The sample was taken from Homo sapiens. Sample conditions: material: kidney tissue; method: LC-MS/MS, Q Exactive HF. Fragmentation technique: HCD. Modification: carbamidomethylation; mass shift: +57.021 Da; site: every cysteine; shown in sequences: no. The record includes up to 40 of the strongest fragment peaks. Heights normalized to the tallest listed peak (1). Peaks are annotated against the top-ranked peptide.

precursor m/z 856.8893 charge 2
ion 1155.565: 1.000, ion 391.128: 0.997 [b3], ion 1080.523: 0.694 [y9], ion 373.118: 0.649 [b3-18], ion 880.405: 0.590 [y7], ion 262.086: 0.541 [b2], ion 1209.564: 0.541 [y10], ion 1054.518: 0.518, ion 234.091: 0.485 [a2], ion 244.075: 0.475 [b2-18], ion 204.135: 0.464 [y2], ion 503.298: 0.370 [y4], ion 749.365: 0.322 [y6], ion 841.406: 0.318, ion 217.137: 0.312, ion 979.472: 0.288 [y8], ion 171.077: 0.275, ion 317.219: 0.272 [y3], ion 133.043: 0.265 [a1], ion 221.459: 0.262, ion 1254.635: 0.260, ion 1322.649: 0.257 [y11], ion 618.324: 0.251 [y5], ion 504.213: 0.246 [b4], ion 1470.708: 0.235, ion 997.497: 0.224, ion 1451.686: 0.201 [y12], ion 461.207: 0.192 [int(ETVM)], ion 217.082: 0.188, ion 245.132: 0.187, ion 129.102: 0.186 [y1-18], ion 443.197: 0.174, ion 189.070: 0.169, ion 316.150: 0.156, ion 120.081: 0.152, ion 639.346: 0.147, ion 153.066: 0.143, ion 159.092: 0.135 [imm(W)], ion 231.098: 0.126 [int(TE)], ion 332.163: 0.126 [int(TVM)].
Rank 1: CTELETVMMDWLGK
Reliability: 99%
PTMs: only the fixed ones; Species: Homo sapiens; Measured neutral mass: 1711.764 Da